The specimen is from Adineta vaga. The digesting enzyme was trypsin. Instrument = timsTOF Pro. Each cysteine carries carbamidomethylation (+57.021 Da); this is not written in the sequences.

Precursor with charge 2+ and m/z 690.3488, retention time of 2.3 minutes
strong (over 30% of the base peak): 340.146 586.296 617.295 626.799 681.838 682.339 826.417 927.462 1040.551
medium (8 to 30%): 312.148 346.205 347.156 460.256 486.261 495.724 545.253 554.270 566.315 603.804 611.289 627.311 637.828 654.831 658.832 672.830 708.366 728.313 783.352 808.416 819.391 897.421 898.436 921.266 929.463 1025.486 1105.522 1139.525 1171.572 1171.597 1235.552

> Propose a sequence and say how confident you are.
AHMLTHQTNAQK
ID confidence: 99%

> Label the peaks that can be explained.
[(682.339, "precursor-NH3++ isotope"), (586.296, "y10++"), (826.417, "y7+"), (681.838, "precursor-NH3++"), (340.146, "b3+"), (617.295, "b11++"), (927.462, "y8+"), (1040.551, "y9+"), (1171.597, "y10+"), (460.256, "y4+"), (808.416, "y7-H2O+"), (819.391, "b7+"), (346.205, "y3+"), (654.831, "y11++"), (554.270, "b5+"), (312.148, "a3+"), (1105.522, "b10+")]